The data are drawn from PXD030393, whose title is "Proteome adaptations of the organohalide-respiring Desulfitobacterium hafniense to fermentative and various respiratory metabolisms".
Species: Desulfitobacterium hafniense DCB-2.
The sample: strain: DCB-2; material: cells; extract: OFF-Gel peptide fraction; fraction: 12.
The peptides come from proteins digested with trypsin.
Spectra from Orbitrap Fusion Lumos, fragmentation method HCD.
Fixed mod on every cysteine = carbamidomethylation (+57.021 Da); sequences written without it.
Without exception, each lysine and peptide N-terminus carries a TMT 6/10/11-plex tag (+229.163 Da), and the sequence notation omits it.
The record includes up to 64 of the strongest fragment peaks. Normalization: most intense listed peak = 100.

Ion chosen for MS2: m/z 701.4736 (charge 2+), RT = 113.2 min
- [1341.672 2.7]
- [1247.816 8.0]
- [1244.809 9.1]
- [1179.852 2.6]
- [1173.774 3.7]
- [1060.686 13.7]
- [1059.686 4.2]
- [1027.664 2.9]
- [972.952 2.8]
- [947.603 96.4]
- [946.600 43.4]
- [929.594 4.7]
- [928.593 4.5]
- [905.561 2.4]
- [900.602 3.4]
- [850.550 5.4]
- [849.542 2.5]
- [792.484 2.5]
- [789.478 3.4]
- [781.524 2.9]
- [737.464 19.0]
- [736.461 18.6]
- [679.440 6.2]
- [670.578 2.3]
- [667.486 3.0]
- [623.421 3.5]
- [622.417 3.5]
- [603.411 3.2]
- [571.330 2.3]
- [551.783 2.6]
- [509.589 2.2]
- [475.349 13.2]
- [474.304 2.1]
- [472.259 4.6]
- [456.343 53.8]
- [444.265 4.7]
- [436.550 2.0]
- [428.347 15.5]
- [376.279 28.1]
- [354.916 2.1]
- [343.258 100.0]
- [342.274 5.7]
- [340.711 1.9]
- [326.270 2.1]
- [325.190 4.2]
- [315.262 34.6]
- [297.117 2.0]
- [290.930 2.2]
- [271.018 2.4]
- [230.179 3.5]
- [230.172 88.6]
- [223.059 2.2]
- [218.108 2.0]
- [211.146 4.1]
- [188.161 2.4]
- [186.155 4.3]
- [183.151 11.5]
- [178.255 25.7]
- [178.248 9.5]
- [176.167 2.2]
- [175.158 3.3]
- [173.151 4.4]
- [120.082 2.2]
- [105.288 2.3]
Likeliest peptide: LIPLGGFVK, 0.99
Mods: only the fixed ones
Elemental formula: C63[13C]8H118N12[15N]2O14
Theoretical neutral mass: 1400.9161 Da
Precursor error: +11.8 ppm
Share of listed intensity explained: 60%
Protein: Zinc metalloprotease (Dhaf_3701, B8FR30)
Species: Desulfitobacterium hafniense
Precursor neutral mass: 1400.933 Da
Assignments:
imm. F	120.082
IP-CO internal	183.151
IP internal	211.146
cleaved tag	230.172
a1	315.262
PLGG internal	325.190
b1	343.258
y1	376.279
a2	428.347
b2	456.343
PLGGF internal	472.259
y2	475.349
PLGGFV internal	571.330
y3	622.417
y4	679.440
y5	736.461
y6	849.542
y7	946.600
y8	1059.686